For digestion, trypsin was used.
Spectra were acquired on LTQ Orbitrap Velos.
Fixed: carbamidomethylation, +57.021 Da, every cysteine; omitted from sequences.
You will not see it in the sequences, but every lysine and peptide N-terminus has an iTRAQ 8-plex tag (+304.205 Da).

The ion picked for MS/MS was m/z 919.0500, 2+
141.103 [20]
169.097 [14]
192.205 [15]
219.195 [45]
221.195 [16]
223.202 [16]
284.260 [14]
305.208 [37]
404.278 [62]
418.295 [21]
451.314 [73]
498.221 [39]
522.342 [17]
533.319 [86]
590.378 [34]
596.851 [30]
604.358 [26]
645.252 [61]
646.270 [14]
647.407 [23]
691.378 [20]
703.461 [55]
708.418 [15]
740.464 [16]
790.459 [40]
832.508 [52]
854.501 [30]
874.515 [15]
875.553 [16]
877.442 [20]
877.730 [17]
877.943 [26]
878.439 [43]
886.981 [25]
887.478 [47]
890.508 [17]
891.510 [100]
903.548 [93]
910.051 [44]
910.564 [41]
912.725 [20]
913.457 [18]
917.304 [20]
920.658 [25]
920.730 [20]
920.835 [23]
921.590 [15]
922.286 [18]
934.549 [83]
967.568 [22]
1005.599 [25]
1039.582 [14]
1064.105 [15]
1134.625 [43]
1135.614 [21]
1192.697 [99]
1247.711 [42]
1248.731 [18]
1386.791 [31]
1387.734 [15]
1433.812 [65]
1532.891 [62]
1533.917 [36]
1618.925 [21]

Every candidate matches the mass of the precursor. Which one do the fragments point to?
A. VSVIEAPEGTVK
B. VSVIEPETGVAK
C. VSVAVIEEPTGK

The answer is A.

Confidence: 0.99
Marked peaks: b1 at 404.278, y1 at 451.314, b3 at 590.378, b4 at 703.461, y11-H2O++ at 708.418, b5 at 832.508, a6 at 875.553, b6 at 903.548, parent-H2O++ at 910.051, y6 at 934.549, y7 at 1005.599, y8 at 1134.625, y9 at 1247.711, b11 at 1386.791, y11 at 1433.812